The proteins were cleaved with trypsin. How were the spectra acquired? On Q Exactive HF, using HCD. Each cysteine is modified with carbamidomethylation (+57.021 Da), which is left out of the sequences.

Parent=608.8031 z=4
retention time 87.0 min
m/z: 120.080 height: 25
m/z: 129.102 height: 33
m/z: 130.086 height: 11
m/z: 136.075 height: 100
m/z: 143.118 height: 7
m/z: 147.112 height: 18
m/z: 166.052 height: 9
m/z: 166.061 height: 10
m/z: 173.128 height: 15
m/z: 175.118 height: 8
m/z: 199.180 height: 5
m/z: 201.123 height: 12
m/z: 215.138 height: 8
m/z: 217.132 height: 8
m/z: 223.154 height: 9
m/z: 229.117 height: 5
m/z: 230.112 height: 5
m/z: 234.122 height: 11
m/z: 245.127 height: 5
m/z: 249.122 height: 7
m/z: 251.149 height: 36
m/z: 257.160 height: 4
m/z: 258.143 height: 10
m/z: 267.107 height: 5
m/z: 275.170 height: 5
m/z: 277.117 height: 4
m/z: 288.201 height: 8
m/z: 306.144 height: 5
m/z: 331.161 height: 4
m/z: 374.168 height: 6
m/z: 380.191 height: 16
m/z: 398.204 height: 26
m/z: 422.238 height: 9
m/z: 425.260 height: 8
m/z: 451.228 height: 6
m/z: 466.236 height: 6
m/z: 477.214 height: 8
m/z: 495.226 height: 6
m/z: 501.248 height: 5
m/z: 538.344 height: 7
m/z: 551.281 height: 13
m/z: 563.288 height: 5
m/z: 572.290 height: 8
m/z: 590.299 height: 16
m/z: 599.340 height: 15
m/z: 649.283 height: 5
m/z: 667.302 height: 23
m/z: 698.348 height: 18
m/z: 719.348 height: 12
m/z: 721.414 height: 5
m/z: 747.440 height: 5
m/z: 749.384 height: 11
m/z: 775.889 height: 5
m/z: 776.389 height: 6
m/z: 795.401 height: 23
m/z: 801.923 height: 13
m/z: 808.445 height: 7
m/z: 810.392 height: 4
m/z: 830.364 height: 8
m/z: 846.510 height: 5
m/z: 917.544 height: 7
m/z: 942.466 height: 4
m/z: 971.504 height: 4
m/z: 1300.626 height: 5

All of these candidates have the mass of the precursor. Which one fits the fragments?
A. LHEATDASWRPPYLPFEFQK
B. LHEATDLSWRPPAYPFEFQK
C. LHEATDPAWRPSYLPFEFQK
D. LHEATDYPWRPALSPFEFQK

Answer D: LHEATDYPWRPALSPFEFQK. b and y ions matched: 11 for A, 11 for B, 11 for C and 15 for D.

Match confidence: 99%
Interpreted peaks: y1 (147.112), y2 (275.170), y3 (422.238), y4 (551.281), y5 (698.348), y6 (795.401), y6(2+) (398.204), y13(2+) (801.923), b2 (251.149), b3 (380.191), b4 (451.228), b6 (667.302), b7 (830.364), b12(2+) (719.348), b13(2+) (775.889), y1-H2O (129.102), y1-NH3 (130.086), y2-H2O (257.160), y2-NH3 (258.143), b14-H2O(2+) (810.392), a2 (223.154), int(LS-CO) (173.128), int(LS) (201.123), int(PF-CO) (217.132), int(PF) (245.127), int(FE-CO) (249.122), int(HE) (267.107), int(FE) (277.117), int(PFE) (374.168), int(PWRPAL) (721.414), imm(F) (120.080), imm(Y) (136.075), b13(2+) 13C (776.389)